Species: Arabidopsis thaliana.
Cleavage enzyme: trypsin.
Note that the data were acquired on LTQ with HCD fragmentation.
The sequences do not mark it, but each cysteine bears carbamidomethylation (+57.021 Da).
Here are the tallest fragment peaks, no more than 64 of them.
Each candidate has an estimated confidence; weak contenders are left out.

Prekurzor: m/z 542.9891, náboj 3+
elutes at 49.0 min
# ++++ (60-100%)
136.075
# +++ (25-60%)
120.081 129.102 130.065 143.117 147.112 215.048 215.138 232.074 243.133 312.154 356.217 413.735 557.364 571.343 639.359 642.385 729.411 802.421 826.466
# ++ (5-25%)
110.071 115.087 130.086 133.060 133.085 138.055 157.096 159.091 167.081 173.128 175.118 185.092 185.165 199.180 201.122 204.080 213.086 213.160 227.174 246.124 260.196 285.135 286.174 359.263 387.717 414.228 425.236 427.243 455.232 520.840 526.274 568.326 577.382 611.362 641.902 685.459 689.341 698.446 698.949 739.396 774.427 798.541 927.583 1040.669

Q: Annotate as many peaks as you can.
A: 147.112 is y1+, 260.196 is y2+, 359.263 is y3+, 557.364 is y5+, 685.459 is y6+, 798.541 is y7+, 927.583 is y8+, 1040.669 is y9+, 520.840 is y9++, 577.382 is y10++, 641.902 is y11++, 698.446 is y12++, 232.074 is b2+, 129.102 is y1-H2O+, 130.086 is y1-NH3+, 204.080 is a2+, 356.217 is internal LEL, 698.949 is y12++ M+1

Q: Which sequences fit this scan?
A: ACLELIELKPTVIK
Probability correct: 0.99

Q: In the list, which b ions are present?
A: b2.

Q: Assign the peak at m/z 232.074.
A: m/z 232.074: b2+, the first 2 residues (AC), charge 1+.

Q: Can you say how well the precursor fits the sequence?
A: From the calculated m/z, 542.9881, an error of +1.8 ppm follows.

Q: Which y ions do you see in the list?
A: y1, y2, y3, y5, y6, y7, y8, y9, y10, y11 and y12.